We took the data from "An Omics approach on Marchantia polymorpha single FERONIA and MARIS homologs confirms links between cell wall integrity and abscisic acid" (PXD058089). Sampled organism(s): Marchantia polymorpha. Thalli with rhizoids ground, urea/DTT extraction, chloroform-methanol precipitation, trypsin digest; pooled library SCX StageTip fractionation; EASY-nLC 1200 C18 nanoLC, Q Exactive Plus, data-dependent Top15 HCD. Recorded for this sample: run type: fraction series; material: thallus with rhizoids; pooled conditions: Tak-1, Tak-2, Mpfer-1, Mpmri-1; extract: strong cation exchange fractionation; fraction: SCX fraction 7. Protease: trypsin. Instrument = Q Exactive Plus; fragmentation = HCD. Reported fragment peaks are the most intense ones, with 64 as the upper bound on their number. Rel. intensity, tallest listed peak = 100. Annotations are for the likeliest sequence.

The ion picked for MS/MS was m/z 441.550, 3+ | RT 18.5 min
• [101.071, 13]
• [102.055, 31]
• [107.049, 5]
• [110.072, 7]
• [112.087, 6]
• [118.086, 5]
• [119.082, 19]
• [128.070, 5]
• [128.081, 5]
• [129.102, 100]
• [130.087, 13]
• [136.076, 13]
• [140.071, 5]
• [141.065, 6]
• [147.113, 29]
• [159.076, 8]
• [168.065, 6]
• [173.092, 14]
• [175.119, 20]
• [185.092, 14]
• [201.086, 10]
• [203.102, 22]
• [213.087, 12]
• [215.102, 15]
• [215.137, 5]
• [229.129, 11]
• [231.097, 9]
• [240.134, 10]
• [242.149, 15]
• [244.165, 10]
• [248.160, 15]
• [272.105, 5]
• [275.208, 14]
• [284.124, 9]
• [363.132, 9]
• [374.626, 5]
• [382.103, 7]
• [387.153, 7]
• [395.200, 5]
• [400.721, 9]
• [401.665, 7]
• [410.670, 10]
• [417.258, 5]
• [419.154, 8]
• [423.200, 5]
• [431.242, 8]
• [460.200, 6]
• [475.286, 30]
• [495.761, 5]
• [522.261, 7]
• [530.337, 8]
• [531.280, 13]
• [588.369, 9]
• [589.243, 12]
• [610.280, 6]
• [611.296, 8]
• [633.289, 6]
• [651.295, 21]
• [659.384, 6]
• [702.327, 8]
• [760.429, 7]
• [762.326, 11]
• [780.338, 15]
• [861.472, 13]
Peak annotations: 102.055: imm(E) | 175.119: y1 | 531.280: y9^2 | 861.472: y7 | 431.242: y7^2 | 530.337: y4 | 611.296: y10^2 | 760.429: y6 | 112.087: imm(R-NH3) | 659.384: y5 | 417.258: y3 | 495.761: y8^2
Peptide call: TC(cam)AETTELNKR (90%)
Modifications: carbamidomethylation on C2 | Calculated mass: 1321.6296 Da | Matched intensity: 17% | Cleavages seen: 9 of 10 | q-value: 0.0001 | Species: Marchantia polymorpha | Order not fixed by the main ion series: N9-K10